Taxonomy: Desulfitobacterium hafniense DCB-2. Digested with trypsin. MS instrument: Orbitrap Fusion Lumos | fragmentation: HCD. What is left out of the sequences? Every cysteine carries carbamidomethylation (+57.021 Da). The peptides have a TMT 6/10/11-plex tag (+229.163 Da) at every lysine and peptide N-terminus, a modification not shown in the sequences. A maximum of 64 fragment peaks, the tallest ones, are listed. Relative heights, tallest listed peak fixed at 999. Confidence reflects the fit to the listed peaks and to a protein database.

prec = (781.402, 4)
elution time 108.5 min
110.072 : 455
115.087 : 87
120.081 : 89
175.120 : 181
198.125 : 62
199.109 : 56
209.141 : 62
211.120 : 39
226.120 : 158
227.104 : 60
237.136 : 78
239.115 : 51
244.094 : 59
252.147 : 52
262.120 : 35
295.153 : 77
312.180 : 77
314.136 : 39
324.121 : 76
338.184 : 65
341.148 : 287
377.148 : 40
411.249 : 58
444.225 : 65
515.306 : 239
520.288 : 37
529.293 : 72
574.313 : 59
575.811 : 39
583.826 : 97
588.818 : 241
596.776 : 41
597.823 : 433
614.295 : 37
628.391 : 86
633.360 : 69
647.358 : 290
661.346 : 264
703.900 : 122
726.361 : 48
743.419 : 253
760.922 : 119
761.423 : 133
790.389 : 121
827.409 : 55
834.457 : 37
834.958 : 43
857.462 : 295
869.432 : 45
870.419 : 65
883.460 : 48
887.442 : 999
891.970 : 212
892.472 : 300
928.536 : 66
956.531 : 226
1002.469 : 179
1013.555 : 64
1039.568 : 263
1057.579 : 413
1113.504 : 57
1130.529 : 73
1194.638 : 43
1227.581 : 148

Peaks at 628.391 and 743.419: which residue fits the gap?
Gap 115.028: aspartate (D), residue mass 115.027.

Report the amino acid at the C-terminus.
R (arginine).

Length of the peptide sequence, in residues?
Number of residues: 25.

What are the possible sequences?
GLDIDNVTHVINFDIPQDPESYVHR 99%

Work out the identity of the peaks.
175.120  y(1)
312.180  y(2)
411.249  y(3)
574.313  y(4)
661.346  y(5)
790.389  y(6)
887.442  y(7)
444.225  y(7)++
1002.469  y(8)
1130.529  y(9)
1227.581  y(10)
614.295  y(10)++
515.306  b(3)
628.391  b(4)
743.419  b(5)
857.462  b(6)
956.531  b(7)
1057.579  b(8)
1194.638  b(9)
597.823  b(9)++
647.358  b(10)++
703.900  b(11)++
760.922  b(12)++
834.457  b(13)++
891.970  b(14)++
295.153  y(2)-NH3
869.432  y(7)-H2O
870.419  y(7)-NH3
1113.504  y(9)-NH3
1039.568  b(8)-H2O
588.818  b(9)-H2O++
883.460  b(14)-NH3++
928.536  a(7)
198.125  internal PQ-CO
199.109  internal PE-CO
209.141  internal HV-CO
211.120  internal TH-CO
226.120  internal PQ
227.104  internal PE
237.136  internal HV
239.115  internal TH
244.094  internal QD
262.120  internal NF
314.136  internal PES
338.184  internal VTH
341.148  internal PQD
377.148  internal NFD
110.072  imm. H
120.081  imm. F
761.423  b(12)++ M+1
834.958  b(13)++ M+1
892.472  b(14)++ M+1

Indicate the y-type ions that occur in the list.
y1, y2, y3, y4, y5, y6, y7, y8, y9 and y10.

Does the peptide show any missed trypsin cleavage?
The peptide contains none.

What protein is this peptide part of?
ATP-dependent RNA helicase CshA (Dhaf_3118, B8G080), residues 309 to 333.